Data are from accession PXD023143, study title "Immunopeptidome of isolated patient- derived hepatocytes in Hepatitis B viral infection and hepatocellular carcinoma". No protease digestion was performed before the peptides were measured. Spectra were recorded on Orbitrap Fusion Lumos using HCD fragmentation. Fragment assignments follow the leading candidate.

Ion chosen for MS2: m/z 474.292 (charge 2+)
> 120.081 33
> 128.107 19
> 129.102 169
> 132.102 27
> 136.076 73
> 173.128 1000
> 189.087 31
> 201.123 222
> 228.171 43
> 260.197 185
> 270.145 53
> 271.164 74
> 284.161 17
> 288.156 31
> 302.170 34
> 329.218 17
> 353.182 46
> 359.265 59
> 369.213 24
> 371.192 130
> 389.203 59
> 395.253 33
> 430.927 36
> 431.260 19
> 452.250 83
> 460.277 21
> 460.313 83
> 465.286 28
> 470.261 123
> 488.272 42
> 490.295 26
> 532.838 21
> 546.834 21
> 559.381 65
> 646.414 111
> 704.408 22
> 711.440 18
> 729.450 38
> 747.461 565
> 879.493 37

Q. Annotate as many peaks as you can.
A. 132.102 -> y1, 173.128 -> a2, 189.087 -> int(TS), 201.123 -> b2, 228.171 -> int(VK), 260.197 -> y2, 270.145 -> int(TSV-H2O), 284.161 -> b3-H2O, 288.156 -> int(TSV), 302.170 -> b3, 329.218 -> int(TVK), 359.265 -> y3, 371.192 -> b4-H2O, 389.203 -> b4, 460.277 -> a5, 460.313 -> y4, 465.286 -> p-H2O++, 470.261 -> b5-H2O, 488.272 -> b5, 559.381 -> y5, 646.414 -> y6, 729.450 -> y7-H2O, 747.461 -> y7

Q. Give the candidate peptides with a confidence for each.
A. SITSVTVKI
Match confidence: confident, 99%

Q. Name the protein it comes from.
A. Transmembrane protein 62 (TMEM62, Q0P6H9), residues 349 to 357.

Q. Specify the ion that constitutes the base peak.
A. Ion a2 is the peak at m/z 173.128: the first 2 residues (SI), charge 1+, minus CO.